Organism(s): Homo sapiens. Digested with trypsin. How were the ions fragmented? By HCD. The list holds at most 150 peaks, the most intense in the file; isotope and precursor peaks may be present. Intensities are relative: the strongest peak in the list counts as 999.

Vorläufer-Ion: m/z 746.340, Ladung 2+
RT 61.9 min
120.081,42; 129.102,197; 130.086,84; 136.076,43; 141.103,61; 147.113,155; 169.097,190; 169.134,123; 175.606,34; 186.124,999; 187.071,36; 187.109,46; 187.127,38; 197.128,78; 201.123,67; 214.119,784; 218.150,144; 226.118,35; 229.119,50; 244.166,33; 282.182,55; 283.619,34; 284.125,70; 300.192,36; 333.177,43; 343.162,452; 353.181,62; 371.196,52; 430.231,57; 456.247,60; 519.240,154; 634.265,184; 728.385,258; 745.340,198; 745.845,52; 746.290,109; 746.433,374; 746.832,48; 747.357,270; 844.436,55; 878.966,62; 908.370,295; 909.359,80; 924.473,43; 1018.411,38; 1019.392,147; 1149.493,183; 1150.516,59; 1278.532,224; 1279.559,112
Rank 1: NVELQ[+0.9840]C[+57.0215]LDADDAK [very strong, 98%]
Mods: deamidation on Q5 and carbamidomethylation on C6 | Chemical formula: C60H98N16O26S | Bonds covered: 8 of 12 | Source protein: Band 3 anion transport protein (SLC4A1, P02730) | Order taken from the database: N1-V2, Q5-L7, A9-D10
Ions assigned: y1-H2O at 129.102, y1-NH3 at 130.086, y1 at 147.113, a2 at 186.124, int. DA at 187.071, a2+i at 187.127, y2-NH3 at 201.123, b2 at 214.119, y2 at 218.150, int. VE at 229.119, y3 at 333.177, b3 at 343.162, b4 at 456.247, y5 at 519.240, y6 at 634.265, y9-H2O at 1018.411, y9-NH3 at 1019.392